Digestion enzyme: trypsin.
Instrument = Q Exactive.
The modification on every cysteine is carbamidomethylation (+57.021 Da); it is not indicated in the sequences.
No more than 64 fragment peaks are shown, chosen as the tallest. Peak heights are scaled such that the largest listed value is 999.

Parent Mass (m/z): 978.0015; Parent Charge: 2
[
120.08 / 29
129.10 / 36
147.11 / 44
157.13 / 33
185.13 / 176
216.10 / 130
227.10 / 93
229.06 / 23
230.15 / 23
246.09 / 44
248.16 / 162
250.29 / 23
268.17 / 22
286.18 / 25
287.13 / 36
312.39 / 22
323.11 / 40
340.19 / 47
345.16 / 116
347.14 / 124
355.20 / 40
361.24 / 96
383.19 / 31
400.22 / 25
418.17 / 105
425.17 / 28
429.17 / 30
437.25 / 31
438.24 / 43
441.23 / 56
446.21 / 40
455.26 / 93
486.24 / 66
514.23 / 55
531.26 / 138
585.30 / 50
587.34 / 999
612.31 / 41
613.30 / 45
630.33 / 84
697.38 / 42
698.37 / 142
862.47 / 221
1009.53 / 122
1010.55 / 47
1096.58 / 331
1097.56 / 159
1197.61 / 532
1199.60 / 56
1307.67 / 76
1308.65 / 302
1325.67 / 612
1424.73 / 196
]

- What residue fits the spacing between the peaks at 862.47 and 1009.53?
  Subtraction gives 147.06, which matches the residue mass of phenylalanine (F) (147.07).

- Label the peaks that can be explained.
  147.11 y1 +K
248.16 y2 +T
361.24 y3 +I
587.34 y5 +PE
862.47 y7 +FQ
1009.53 y8 +F
1096.58 y9 +S
1197.61 y10 +T
1325.67 y11 +Q
1424.73 y12 +V
185.13 b2 +LA
286.18 b3 +T
400.22 b4 +N
531.26 b5 +M
630.33 b6 +V
129.10 y1-H2O
230.15 y2-H2O
697.38 y6-H2O
698.37 y6-NH3
1307.67 y11-H2O
1308.65 y11-NH3
268.17 b3-H2O
383.19 b4-NH3
514.23 b5-NH3
612.31 b6-H2O
613.30 b6-NH3
157.13 a2
216.10 internal TN
227.10 internal PE
246.09 internal NM
287.13 internal ATN
340.19 internal PEI
345.16 internal NMV
347.14 internal TNM
418.17 internal ATNM
441.23 internal PEIT
446.21 internal TNMV
120.08 Imm-F

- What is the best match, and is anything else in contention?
  1. LATNMVQTSFFQPEITK (high)

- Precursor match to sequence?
  With a calculated m/z of 978.0008, the error comes to +0.7 ppm.

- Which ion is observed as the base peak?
  m/z 587.34 represents y5, namely the last 5 residues (PEITK), charge 1+.